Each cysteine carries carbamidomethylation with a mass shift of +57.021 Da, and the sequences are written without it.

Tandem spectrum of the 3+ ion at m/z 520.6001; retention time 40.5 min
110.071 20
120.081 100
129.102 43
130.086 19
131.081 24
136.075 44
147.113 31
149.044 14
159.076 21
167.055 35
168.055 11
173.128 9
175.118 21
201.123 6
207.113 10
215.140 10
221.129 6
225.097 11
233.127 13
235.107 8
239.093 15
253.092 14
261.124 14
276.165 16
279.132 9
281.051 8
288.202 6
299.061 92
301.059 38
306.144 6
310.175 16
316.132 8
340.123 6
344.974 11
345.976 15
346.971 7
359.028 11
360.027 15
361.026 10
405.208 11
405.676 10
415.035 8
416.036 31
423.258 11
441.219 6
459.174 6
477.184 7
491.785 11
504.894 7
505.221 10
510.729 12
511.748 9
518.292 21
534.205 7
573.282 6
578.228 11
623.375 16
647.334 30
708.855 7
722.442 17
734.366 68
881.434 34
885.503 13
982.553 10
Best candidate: DHSHTPYVTVLYK (99%)
Monoisotopic mass: 1558.7780 Da
Share of listed intensity explained: 29%
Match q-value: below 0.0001
Identified fragments:
immonium H	110.071
y1-H2O	129.102
y1-NH3	130.086
immonium Y	136.075
y1	147.113
a2	225.097
b4²⁺	239.093
b2	253.092
y2	310.175
b3	340.123
y3	423.258
b4-H2O	459.174
b4	477.184
y8²⁺	491.785
b9-H2O²⁺	510.729
b5	578.228
y5	623.375
y6	722.442
y7	885.503
y8	982.553

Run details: Species sampled: Nasonia vitripennis. Protease for the digest: trypsin. The experiment used Q Exactive HF as its mass spectrometer.